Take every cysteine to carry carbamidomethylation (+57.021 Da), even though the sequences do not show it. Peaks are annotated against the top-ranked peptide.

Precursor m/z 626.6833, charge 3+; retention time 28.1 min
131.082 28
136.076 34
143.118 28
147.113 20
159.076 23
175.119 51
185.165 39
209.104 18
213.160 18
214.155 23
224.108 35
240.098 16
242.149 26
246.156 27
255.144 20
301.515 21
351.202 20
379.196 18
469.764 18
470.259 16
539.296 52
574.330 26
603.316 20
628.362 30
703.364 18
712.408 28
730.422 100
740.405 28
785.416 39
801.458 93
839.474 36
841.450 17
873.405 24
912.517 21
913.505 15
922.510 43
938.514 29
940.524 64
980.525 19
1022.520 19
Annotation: 175.119 [y1], 574.330 [y5], 730.422 [y7], 801.458 [y8], 938.514 [y9], 469.764 [y9 2+], 159.076 [b2], 740.405 [b8], 839.474 [b9], 940.524 [b10], 539.296 [b11 2+], 603.316 [b13 2+], 712.408 [y7-H2O], 922.510 [b10-H2O], 131.082 [a2], 209.104 [int(HA)]
Candidates, best first: {"SAGSRPIAVTHAGVQVATR": 0.99}
Molecular formula: C79H136N28O25
Calculated monoisotopic mass: 1877.0231 Da
Precursor error: +2.6 ppm
Share of listed intensity explained: 54%
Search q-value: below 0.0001
Protein's organism: Streptomyces peucetius
Measured neutral mass: 1877.028 Da

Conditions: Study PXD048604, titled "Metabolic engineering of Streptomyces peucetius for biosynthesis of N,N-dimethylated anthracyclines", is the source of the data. The sample was prepared from Streptomyces peucetius subsp. caesius. Digest: trypsin. The fragmentation method was HCD, and the measurements were made on Q Exactive HF.